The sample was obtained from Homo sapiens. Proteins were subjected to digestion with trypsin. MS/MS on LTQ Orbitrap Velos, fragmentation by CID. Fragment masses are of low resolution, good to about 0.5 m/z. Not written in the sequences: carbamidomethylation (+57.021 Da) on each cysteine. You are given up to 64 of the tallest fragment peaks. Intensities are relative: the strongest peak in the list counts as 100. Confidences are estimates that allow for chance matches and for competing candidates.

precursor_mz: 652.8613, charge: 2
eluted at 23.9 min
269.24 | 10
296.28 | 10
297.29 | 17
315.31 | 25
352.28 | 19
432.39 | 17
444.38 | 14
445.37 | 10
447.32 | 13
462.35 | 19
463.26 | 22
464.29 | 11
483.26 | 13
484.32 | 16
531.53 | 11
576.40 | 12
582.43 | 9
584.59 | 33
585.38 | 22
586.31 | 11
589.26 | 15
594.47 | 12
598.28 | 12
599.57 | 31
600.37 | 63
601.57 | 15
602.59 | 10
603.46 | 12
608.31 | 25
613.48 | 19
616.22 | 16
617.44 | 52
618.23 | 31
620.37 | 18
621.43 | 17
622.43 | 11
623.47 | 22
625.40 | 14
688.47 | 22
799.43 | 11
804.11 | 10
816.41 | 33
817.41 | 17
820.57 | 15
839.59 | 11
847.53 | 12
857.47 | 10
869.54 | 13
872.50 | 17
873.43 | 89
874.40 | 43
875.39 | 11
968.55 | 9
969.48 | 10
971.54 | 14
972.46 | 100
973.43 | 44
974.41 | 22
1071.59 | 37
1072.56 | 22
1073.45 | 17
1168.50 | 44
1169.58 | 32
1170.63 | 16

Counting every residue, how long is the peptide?
Length: 11 residues.

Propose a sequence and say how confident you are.
K[+8.0142]PVVGQCTIER[+10.0083]
Posterior probability: 0.99

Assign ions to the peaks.
315.31 -> b(3)-H2O, 432.39 -> b(4), 600.37 -> b(6)-NH3, 601.57 -> b(6)-NH3 iso1, 617.44 -> b(6), 688.47 -> y(5), 799.43 -> y(6)-NH3, 816.41 -> y(6), 817.41 -> y(6) iso1, 873.43 -> y(7), 874.40 -> y(7) iso1, 972.46 -> y(8), 973.43 -> y(8) iso1, 1071.59 -> y(9), 1072.56 -> y(9) iso1, 1168.50 -> y(10), 1169.58 -> y(10) iso1